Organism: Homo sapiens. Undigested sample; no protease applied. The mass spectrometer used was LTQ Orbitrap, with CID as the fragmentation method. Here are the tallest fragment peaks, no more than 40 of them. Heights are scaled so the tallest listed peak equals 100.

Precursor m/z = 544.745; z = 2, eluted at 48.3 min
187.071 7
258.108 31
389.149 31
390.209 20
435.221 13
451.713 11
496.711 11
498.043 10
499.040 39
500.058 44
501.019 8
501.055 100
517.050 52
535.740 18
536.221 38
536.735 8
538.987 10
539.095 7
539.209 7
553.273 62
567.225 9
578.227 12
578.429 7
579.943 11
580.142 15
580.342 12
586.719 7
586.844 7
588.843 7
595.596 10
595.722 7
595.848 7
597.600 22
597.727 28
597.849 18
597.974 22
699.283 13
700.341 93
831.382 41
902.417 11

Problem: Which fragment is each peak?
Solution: 390.209 is y3, 553.273 is y4, 700.341 is y5, 831.382 is y6, 902.417 is y7, 451.713 is y7 2+, 187.071 is b2, 258.108 is b3, 389.149 is b4, 536.221 is b5, 699.283 is b6, 535.740 is p-H2O 2+

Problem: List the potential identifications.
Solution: DAAMFYTNR
Confidence: confident
Lower-ranked matches: n/a

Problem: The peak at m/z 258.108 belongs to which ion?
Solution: m/z 258.108 is b3: the first 3 residues (DAA), charge 1+.

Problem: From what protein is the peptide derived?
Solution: Adenylyl cyclase-associated protein 1 (CAP1, Q01518), residues 159 to 167.

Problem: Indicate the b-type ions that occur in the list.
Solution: b2, b3, b4, b5 and b6.